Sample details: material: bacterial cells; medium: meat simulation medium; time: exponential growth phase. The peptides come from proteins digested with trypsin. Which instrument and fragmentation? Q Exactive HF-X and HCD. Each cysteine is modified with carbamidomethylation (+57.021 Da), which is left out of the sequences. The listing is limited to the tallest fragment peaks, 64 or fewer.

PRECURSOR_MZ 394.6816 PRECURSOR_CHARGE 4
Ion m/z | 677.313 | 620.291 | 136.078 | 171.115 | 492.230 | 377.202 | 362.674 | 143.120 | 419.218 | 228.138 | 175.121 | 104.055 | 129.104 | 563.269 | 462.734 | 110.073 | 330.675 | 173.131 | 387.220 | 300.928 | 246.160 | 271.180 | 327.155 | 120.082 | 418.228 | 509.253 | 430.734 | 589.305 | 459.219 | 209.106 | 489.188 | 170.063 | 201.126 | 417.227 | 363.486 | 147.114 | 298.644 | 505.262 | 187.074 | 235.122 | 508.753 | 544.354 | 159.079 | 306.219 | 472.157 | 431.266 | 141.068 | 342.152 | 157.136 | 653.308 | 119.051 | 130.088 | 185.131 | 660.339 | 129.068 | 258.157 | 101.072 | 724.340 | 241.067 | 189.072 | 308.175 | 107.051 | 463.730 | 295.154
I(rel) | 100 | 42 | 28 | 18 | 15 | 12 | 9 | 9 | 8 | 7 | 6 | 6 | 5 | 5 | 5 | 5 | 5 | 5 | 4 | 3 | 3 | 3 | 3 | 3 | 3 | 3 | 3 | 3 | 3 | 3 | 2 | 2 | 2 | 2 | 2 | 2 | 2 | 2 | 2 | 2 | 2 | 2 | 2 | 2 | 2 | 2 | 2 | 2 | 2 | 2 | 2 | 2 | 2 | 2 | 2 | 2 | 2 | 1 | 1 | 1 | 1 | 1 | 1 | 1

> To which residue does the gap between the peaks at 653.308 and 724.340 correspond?
The separation is 71.032, consistent with alanine (A) at residue mass 71.037.

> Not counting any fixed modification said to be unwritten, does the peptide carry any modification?
Yes, this peptide has oxidation on M13.

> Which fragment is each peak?
y(1) at 175.121, y(3) at 459.219, y(4)²⁺ at 298.644, y(5) at 653.308, y(5)²⁺ at 327.155, y(6) at 724.340, y(6)²⁺ at 362.674, y(7)²⁺ at 419.218, y(8)²⁺ at 462.734, b(2) at 189.072, b(5) at 489.188, y(5)-CH4SO at 589.305, y(5)-CH4SO²⁺ at 295.154, y(6)-CH4SO at 660.339, y(6)-CH4SO²⁺ at 330.675, y(7)-CH4SO²⁺ at 387.220, y(8)-CH4SO²⁺ at 430.734, b(5)-NH3 at 472.157, imm M at 104.055, imm H at 110.073, imm Y at 136.078

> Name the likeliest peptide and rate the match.
MGEGNYSLAGHHM(+15.99)R
Estimated probability: 99%

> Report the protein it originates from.
Class A sortase (CNY62_08550, A0A1D2LW14, Brochothrix thermosphacta), residues 126 to 139; number of other genes with the same peptide: 1.

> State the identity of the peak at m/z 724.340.
The annotation at m/z 724.340 is y(6), which stands for the last 6 residues (AGHHMR), charge 1+.

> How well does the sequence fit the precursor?
m/z calculated: 394.6752. Resulting error: +16.1 ppm.